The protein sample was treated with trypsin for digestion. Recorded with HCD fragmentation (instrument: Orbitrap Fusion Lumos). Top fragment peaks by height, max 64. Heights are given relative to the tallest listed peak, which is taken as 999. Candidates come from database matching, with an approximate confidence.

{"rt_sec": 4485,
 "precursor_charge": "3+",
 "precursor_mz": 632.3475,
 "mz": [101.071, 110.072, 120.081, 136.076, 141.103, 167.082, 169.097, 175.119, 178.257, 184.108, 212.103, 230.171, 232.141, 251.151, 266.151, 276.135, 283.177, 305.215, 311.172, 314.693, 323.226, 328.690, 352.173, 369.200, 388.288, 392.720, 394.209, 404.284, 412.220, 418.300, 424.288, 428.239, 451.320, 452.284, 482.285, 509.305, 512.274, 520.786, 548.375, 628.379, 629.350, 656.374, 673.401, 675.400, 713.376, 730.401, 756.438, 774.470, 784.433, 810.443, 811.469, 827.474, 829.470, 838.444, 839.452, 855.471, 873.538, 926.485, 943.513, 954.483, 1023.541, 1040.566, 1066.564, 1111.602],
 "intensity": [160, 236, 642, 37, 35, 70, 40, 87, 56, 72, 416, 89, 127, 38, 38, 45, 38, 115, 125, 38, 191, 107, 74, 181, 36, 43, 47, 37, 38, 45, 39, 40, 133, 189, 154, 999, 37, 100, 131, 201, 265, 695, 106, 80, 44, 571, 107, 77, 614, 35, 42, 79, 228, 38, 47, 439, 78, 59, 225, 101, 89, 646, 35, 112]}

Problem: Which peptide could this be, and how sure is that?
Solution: (tmtpro)-FGFQAPNVTFLHGR
Assignment confidence: firm

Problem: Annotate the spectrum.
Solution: imm Q = 101.07, imm H = 110.07, imm F = 120.08, int AP-CO = 141.10, int AP = 169.10, y1 = 175.12, int PN-CO = 184.11, int PN = 212.10, y2 = 232.14, int LH = 251.15, int FQ = 276.14, tag ion = 305.22, int PNV = 311.17, y3-NH3 = 352.17, y3 = 369.20, int PNVT = 412.22, a1 = 424.29, b1 = 452.28, y4 = 482.29, b2 = 509.31, y9-NH3++ = 512.27, y9++ = 520.79, a3 = 628.38, y5 = 629.35, b3 = 656.37, y6-NH3 = 713.38, y6 = 730.40, a4 = 756.44, b4 = 784.43, a5 = 827.47, y7 = 829.47, b5-NH3 = 838.44, b5 = 855.47, y8-NH3 = 926.49, y8 = 943.51, y9-NH3 = 1023.54, y9 = 1040.57, b7 = 1066.56, y10 = 1111.60